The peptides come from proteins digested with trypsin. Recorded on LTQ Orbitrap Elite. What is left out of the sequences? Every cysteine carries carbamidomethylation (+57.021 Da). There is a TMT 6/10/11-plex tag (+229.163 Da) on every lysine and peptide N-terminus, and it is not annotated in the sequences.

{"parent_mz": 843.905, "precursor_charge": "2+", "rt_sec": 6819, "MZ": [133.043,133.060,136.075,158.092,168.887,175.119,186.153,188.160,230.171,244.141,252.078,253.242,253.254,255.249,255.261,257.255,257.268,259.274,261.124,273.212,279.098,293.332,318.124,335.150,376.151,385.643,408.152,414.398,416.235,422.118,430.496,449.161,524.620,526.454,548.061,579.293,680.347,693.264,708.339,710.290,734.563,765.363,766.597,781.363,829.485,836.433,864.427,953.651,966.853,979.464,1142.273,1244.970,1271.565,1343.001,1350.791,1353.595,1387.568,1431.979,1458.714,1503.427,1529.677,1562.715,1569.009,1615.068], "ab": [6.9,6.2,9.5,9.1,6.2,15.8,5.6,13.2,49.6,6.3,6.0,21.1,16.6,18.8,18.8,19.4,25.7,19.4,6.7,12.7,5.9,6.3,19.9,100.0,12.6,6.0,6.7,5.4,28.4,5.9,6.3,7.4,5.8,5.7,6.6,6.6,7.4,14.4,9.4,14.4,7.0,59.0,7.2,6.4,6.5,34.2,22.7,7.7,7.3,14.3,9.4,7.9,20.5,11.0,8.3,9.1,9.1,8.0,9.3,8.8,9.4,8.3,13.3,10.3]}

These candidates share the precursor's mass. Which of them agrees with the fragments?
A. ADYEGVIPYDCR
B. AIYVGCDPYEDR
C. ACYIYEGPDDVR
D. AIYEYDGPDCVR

Candidate A, ADYEGVIPYDCR. The b and y ions that match come to 10 for A, 1 for B, 1 for C and 1 for D.

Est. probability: 99%
What each peak is: 133.043 (C(cam) immonium); 136.075 (Y immonium); 158.092 (y1-NH3); 175.119 (y1); 230.171 (tag ion); 261.124 (int PY); 273.212 (a1); 279.098 (int DY); 318.124 (y2-NH3); 335.150 (y2); 376.151 (int PYD); 416.235 (b2); 579.293 (b3); 680.347 (a4); 693.264 (y5-NH3); 708.339 (b4); 710.290 (y5); 765.363 (b5); 836.433 (a6); 864.427 (b6); 979.464 (y8); 1271.565 (y10)